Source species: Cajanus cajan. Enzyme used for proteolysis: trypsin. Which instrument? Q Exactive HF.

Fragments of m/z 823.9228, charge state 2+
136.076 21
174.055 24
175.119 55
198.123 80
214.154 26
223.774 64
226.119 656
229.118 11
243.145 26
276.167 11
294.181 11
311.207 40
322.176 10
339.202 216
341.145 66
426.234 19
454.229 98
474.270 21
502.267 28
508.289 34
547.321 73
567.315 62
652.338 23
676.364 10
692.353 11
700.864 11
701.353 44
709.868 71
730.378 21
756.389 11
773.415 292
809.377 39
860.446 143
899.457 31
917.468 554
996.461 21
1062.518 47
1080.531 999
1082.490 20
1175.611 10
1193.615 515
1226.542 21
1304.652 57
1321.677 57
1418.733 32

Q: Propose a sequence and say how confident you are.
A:
- LDPQIYGSPESAITR, high

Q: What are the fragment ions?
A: 1080.531 is y10 | 226.119 is internal-PQ | 917.468 is y9 | 1193.615 is y11 | 773.415 is y7 | 339.202 is internal-PQI | 860.446 is y8 | 454.229 is b4 | 198.123 is internal-PQ-CO | 547.321 is y5 | 709.868 is y13^2+ | 341.145 is internal-DPQ | 567.315 is b5 | 1321.677 is y12 | 1304.652 is y12-NH3 | 175.119 is y1 | 1062.518 is y10-H2O | 701.353 is y13-NH3^2+ | 1418.733 is y13 | 899.457 is y9-H2O | 502.267 is internal-PQIY | 652.338 is y12-H2O^2+ | 730.378 is b6 | 136.076 is Y immonium | 426.234 is a4 | 756.389 is y7-NH3 | 276.167 is y2 | 229.118 is b2 | 700.864 is y13-H2O^2+ | 1175.611 is y11-H2O | 676.364 is y6

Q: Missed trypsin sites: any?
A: The peptide contains none.